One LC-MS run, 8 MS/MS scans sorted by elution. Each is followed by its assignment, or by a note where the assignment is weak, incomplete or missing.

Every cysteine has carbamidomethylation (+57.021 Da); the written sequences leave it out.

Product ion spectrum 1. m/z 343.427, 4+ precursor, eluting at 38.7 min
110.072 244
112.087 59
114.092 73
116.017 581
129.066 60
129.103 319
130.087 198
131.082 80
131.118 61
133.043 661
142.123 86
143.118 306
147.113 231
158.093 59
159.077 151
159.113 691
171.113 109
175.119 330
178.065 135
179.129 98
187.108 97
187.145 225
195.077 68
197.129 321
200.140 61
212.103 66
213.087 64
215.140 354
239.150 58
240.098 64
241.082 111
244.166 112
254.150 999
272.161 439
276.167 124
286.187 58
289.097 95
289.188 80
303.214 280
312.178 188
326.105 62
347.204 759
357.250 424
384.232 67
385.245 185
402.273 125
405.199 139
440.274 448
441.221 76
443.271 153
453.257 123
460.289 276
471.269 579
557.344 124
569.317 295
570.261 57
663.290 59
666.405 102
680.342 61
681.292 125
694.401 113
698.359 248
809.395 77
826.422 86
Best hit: ITGLCQEEHRK (0.99)
Modified residues: only the fixed ones; Cleavages seen: 9 of 10; Protein match: Large ribosomal subunit protein mL66 (MRPS18A, Q9NVS2); Position in protein: 104-114
Assigned peaks:
m/z 110.07: imm(H)
m/z 112.09: imm(R-17)
m/z 129.10: y1-18
m/z 130.09: y1-17
m/z 133.04: imm(C(cam))
m/z 147.11: y1
m/z 187.15: a2
m/z 197.13: b2-18
m/z 215.14: b2
m/z 244.17: a3
m/z 254.15: b3-18
m/z 272.16: b3
m/z 286.19: y2-17
m/z 303.21: y2
m/z 357.25: a4
m/z 385.25: b4
m/z 405.20: y6-17^2
m/z 440.27: y3
m/z 569.32: y4
m/z 680.34: y5-18
m/z 698.36: y5
m/z 809.40: y6-17
m/z 826.42: y6

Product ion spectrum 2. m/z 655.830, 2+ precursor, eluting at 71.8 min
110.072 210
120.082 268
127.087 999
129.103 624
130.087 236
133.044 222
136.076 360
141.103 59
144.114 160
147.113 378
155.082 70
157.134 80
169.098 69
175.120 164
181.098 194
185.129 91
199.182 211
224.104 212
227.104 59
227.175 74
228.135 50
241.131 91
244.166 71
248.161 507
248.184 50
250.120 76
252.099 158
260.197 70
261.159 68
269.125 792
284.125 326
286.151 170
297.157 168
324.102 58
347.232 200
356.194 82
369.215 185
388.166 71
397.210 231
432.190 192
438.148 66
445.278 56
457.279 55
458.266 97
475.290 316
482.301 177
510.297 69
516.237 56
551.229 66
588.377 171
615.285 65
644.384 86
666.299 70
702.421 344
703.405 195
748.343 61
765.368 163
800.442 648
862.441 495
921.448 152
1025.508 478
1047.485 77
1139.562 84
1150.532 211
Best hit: [Carbamyl]-KNYCNIQVTK (0.99)
Modified residues: carbamylation on the N-terminus; Cleavages seen: 9 of 9; Protein match: Coatomer subunit delta (ARCN1, P48444); Position in protein: 476-485
Assigned peaks:
m/z 129.10: y1-18
m/z 130.09: y1-17
m/z 133.04: imm(C(cam))
m/z 136.08: imm(Y)
m/z 144.11: a1
m/z 147.11: y1
m/z 248.16: y2
m/z 269.13: b2-17
m/z 286.15: b2
m/z 347.23: y3
m/z 356.19: NIQ internal
m/z 388.17: CNI internal
m/z 432.19: b3-17
m/z 438.15: NYC internal
m/z 457.28: y4-18
m/z 458.27: y4-17
m/z 475.29: y4
m/z 551.23: YCNI internal
m/z 588.38: y5
m/z 702.42: y6
m/z 862.44: y7
m/z 1025.51: y8
m/z 1139.56: y9

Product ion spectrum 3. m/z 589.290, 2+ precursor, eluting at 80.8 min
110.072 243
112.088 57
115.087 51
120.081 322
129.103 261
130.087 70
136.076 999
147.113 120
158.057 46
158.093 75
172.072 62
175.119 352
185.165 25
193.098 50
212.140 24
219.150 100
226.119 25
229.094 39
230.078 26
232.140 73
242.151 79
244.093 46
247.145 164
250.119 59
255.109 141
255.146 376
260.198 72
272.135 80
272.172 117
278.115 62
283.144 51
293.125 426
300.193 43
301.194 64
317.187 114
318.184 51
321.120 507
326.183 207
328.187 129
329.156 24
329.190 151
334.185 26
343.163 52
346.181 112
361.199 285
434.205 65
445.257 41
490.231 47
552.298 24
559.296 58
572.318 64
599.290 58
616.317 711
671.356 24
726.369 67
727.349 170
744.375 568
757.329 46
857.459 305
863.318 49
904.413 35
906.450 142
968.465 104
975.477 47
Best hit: [Carbamyl]-GGYLQGNVNGR (0.99)
Modified residues: carbamylation on the N-terminus; Cleavages seen: 9 of 10; Protein match: Cystine/glutamate transporter (SLC7A11, Q9UPY5); Position in protein: 13-23
Assigned peaks:
m/z 112.09: imm(R-17)
m/z 136.08: imm(Y)
m/z 158.06: b2
m/z 158.09: y1-17
m/z 172.07: GN internal
m/z 175.12: y1
m/z 232.14: y2
m/z 242.15: LQ internal
m/z 293.13: a3
m/z 321.12: b3
m/z 329.16: y3-17
m/z 346.18: y3
m/z 434.21: b4
m/z 445.26: y4
m/z 559.30: y5
m/z 599.29: y6-17
m/z 616.32: y6
m/z 727.35: y7-17
m/z 744.38: y7
m/z 857.46: y8

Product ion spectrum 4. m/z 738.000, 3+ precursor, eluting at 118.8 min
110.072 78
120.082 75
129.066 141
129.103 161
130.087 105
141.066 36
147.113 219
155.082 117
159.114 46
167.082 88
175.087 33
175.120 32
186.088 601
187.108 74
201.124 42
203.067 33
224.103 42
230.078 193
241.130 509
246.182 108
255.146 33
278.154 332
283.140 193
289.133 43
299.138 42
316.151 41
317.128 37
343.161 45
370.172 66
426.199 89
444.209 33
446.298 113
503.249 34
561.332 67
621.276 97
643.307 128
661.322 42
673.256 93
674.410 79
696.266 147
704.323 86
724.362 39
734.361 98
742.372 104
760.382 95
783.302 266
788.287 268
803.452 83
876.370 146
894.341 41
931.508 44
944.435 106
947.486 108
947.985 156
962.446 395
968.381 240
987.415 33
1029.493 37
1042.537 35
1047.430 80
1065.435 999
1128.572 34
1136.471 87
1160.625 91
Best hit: VSGSATGTVSDLAPGQSGMDDMK picked at isotope +1 (0.90)
Modified residues: none; Cleavages seen: 12 of 22; Protein match: Pre-mRNA-splicing factor SYF1 (XAB2, Q9HCS7); Position in protein: 748-770
Assigned peaks:
m/z 129.10: y1-18
m/z 130.09: y1-17
m/z 147.11: y1
m/z 155.08: PG internal
m/z 159.11: a2
m/z 186.09: GQ internal
m/z 187.11: b2
m/z 201.12: TV internal
m/z 203.07: SD internal
m/z 278.15: y2
m/z 283.14: PGQ internal
m/z 316.15: SDL internal
m/z 370.17: PGQS internal
m/z 503.25: b6
m/z 643.31: b8-18
m/z 661.32: b8
m/z 696.27: y6
m/z 742.37: b9-18
m/z 760.38: b9
m/z 783.30: y7
m/z 894.34: y8-17
m/z 944.44: b11-18
m/z 962.45: b11
m/z 968.38: y9
m/z 1047.43: y10-18
m/z 1065.44: y10
m/z 1136.47: y11

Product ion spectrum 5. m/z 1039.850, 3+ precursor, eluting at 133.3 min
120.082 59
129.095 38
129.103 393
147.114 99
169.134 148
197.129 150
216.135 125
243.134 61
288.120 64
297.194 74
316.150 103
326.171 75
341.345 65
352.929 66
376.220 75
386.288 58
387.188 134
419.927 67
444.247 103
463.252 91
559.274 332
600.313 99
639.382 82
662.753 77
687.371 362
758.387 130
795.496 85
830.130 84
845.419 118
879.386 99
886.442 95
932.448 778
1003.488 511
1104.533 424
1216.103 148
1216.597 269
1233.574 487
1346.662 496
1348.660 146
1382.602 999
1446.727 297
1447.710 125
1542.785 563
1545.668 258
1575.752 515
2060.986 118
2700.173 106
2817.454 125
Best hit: SKVEDKPFEETGVEPVLETASSSAHSTQK (0.99)
Modified residues: none; Cleavages seen: 17 of 28; Protein match: Biorientation of chromosomes in cell division protein 1-like 1 (BOD1L1, Q8NFC6); Position in protein: 958-986
Assigned peaks:
m/z 120.08: imm(F)
m/z 129.10: y1-18
m/z 147.11: y1
m/z 169.13: PV-28 internal
m/z 197.13: PV internal
m/z 216.14: b2
m/z 243.13: LE internal
m/z 288.12: ETG internal
m/z 297.19: b3-18
m/z 326.17: VEP internal
m/z 376.22: y3
m/z 387.19: ETGV internal
m/z 444.25: b4
m/z 463.25: y4
m/z 559.27: b5
m/z 600.31: y5
m/z 687.37: b6
m/z 758.39: y7
m/z 845.42: y8
m/z 886.44: b16^2
m/z 932.45: y9
m/z 1003.49: y10
m/z 1104.53: y11
m/z 1216.10: y23^2
m/z 1216.60: y23^2 13C
m/z 1233.57: y12
m/z 1346.66: y13
m/z 1446.73: b13
m/z 1542.79: y15
m/z 1575.75: b14

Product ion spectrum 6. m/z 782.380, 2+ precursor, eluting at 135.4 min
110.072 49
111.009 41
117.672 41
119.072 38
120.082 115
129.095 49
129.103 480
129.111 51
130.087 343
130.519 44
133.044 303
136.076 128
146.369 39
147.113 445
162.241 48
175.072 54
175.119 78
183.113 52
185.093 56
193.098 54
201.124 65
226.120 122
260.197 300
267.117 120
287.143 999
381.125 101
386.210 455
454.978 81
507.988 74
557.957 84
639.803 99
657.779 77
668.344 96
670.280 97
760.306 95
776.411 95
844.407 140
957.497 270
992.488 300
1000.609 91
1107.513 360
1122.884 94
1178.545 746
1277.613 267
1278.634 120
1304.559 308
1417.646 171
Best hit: [Acetyl]-MIVADSECRAELK (0.99)
Modified residues: acetylation on the N-terminus; Cleavages seen: 7 of 12; Protein match: Sestrin-2 (SESN2, P58004); Position in protein: 1-13
Assigned peaks:
m/z 129.10: y1-18
m/z 130.09: y1-17
m/z 133.04: imm(C(cam))
m/z 147.11: y1
m/z 260.20: y2
m/z 287.14: b2
m/z 386.21: b3
m/z 776.41: y6
m/z 992.49: y8
m/z 1107.51: y9
m/z 1178.55: y10
m/z 1277.61: y11
m/z 1304.56: b11
m/z 1417.65: b12

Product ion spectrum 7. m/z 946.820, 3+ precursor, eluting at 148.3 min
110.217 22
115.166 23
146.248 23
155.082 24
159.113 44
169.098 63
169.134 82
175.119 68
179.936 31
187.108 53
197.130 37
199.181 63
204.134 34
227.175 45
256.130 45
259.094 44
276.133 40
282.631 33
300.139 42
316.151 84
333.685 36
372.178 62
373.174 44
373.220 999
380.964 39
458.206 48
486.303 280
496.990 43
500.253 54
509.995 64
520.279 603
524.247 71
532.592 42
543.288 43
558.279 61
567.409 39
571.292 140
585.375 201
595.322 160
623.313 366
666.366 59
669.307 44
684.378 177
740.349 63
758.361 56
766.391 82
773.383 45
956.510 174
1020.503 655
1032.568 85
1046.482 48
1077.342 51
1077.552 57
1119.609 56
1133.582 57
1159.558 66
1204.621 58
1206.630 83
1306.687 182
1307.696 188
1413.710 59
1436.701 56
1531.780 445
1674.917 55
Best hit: LISPAMAPGSAGGPVPGGNSSSSSSVVIPTR picked at isotope +1 (0.90)
Modified residues: none; Cleavages seen: 10 of 30; Protein match: TBC1 domain family member 5 (TBC1D5, Q92609); Position in protein: 468-498
Assigned peaks:
m/z 155.08: PG internal
m/z 159.11: SV-28 internal
m/z 169.10: PA internal
m/z 169.13: PV-28 internal
m/z 175.12: y1
m/z 187.11: SV internal
m/z 197.13: PV internal
m/z 199.18: a2
m/z 227.18: b2
m/z 256.13: SPA internal
m/z 300.14: PAM internal
m/z 373.22: y3
m/z 486.30: y4
m/z 585.38: y5
m/z 595.32: b6-18
m/z 666.37: b7-18
m/z 684.38: b7
m/z 766.39: y16^2
m/z 1020.50: y23-17^2
m/z 1032.57: y10
m/z 1077.55: y24^2
m/z 1119.61: y11
m/z 1206.63: y12
m/z 1306.69: b15
m/z 1307.70: b15 13C
m/z 1531.78: y16

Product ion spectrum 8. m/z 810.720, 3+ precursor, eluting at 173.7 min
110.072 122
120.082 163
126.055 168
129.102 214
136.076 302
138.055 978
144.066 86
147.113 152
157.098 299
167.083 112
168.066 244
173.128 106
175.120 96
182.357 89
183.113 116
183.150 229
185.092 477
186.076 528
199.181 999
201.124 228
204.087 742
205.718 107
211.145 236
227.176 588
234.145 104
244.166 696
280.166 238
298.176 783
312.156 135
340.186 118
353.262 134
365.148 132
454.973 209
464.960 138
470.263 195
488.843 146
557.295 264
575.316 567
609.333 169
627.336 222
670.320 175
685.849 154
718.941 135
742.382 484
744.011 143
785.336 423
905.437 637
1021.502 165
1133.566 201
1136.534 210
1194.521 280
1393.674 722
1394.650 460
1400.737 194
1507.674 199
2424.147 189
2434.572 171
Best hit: LSEPSLPIEDSQ[Deamidated]DLYNASPEPK (0.65) or LSEPSLPIEDSQDLYNASPEPK picked at isotope +1 (0.25)
Deamidation and a 13C precursor both add about 1 Da.
Protein match: Claspin (CLSPN, Q9HAW4); Position in protein: 829-850
Assigned peaks (first sequence):
m/z 129.10: y1-18
m/z 136.08: imm(Y)
m/z 147.11: y1
m/z 173.13: a2
m/z 183.11: b2-18
m/z 201.12: b2
m/z 244.17: y2
m/z 280.17: PSL-18 internal
m/z 298.18: PSL internal
m/z 312.16: b3-18
m/z 340.19: PIE internal
m/z 470.26: y4
m/z 557.30: y5
m/z 627.34: b6
m/z 742.38: y7
m/z 905.44: y8

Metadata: Sample species: Homo sapiens. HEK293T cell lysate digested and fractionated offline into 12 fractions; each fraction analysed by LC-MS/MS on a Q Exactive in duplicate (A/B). Experimental condition: strain: HEK293T; material: cells; method: Q Exactive, data-dependent MS/MS. The digest was prepared with trypsin. The experiment used HCD for fragmentation.